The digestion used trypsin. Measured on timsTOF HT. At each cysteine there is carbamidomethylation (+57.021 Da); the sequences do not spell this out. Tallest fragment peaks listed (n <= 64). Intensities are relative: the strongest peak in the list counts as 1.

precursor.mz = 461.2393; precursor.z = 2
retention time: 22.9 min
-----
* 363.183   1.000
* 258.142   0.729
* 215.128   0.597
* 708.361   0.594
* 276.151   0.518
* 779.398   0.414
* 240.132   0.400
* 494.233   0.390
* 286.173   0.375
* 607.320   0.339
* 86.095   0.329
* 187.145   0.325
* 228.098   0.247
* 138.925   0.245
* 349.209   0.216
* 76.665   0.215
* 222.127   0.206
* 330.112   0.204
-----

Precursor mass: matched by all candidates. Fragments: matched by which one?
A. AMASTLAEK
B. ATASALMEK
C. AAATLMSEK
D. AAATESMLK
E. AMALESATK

Choice C, AAATLMSEK.

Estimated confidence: confident, 99%
Peak identities: 276.15 y2, 363.18 y3, 494.23 y4, 607.32 y5, 708.36 y6, 779.40 y7, 258.14 y2-18, 86.10 imm L/I